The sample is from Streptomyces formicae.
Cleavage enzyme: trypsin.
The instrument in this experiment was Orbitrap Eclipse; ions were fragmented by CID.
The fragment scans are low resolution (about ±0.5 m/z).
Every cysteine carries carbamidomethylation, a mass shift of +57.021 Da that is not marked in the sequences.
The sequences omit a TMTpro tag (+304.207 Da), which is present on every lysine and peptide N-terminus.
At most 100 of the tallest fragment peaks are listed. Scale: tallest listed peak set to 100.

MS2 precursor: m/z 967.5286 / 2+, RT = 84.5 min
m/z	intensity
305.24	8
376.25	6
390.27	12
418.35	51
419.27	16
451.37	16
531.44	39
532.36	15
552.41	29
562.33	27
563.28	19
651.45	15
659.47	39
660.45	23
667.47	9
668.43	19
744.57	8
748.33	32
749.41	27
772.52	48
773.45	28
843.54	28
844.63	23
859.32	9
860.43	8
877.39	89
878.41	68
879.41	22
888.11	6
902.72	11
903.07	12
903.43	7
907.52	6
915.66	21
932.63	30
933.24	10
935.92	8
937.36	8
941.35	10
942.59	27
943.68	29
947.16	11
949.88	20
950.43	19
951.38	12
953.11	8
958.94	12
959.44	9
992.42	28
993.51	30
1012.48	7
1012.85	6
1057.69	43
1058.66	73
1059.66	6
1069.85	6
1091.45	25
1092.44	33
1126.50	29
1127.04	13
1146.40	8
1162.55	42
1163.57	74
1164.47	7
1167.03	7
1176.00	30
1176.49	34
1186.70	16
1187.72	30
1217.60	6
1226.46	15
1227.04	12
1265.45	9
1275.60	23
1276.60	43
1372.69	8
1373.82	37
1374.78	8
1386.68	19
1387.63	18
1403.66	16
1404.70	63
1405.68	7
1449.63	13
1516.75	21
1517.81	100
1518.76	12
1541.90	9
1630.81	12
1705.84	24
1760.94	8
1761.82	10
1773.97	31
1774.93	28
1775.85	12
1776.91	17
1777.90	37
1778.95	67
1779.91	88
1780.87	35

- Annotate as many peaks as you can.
  376.25 (y3 +NSR) | 562.33 (y5 +SV) | 748.33 (y7 +GE) | 877.39 (y8 +E) | 992.42 (y9 +D) | 1091.45 (y10 +V) | 1162.55 (y11 +A) | 1275.60 (y12 +I) | 1403.66 (y13 +Q) | 1516.75 (y14 +I) | 418.35 (b1 +L) | 531.44 (b2 +I) | 659.47 (b3 +Q) | 772.52 (b4 +I) | 843.54 (b5 +A) | 942.59 (b6 +V) | 1057.69 (b7 +D) | 1186.70 (b8 +E) | 1372.69 (b10 +GE) | 1386.68 (y13-NH3) | 1541.90 (b12-NH3) | 390.27 (a1) | 744.57 (a4) | 419.27 (b1 13C) | 532.36 (b2 13C) | 773.45 (b4 13C) | 1387.63 (y13-NH3 13C)

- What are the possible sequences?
  LIQIAVDEGESVNSR
How sure: secure, 99%

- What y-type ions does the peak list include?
  y3, y5, y7, y8, y9, y10, y11, y12, y13 and y14.